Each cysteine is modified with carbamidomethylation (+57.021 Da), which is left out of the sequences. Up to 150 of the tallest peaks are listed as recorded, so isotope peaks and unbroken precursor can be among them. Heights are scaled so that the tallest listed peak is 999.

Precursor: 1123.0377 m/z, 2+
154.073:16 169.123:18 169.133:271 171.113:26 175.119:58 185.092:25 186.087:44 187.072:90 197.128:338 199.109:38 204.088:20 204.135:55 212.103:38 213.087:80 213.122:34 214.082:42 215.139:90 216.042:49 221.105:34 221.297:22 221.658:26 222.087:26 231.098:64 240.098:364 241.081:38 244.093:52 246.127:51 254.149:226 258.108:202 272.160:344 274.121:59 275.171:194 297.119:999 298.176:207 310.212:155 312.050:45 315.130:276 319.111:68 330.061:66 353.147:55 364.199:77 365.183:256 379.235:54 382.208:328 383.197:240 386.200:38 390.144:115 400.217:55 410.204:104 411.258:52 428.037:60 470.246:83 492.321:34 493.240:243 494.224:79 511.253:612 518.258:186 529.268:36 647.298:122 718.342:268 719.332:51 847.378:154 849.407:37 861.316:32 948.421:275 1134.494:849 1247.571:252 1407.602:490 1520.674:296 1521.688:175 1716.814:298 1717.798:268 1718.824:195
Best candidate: EQGLTPVLCIGETEAENEAGK
Confidence: 99%
Lower-ranked matches: none close
Formula: C93H153N25O37S
Cleavages seen: 14 of 20
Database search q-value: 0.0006
Order taken from the database: E1-Q2, L4-T5, P6-V7, G11-E12, N17-E18, G20-K21
Fragment matches:
y2 204.135
y3 275.171
y5 518.258
y6 647.298
y7 718.342
y8 847.378
y9 948.421
y11 1134.494
y12 1247.571
y13 1407.602
y14 1520.674
y16 1716.814
b2 258.108
b3 315.130
b5 529.268
y4-18 386.200
b2-18 240.098
b2-17 241.081
b3-18 297.119
b4-18 410.204
b5-18 511.253
internal-PV-28 169.133
internal-GL 171.113
internal-QG 186.087
internal-GE 187.072
internal-PV 197.128
internal-TP 199.109
internal-ET-18 213.087
internal-LT 215.139
internal-ET 231.098
internal-EN 244.093
internal-LC-28 246.127
internal-GLT-18 254.149
internal-GLT 272.160
internal-LC 274.121
internal-TPV 298.176
internal-PVL 310.212
internal-QGLT 400.217
internal-LTPV 411.258
internal-PVLC 470.246
y14 iso1 1521.688

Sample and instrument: Runs appear to be phosphoproteomic analyses (HAMMOC phosphopeptide enrichment) of Klebsiella pneumoniae and a magA-related sample. Proteins were proteolysed with trypsin.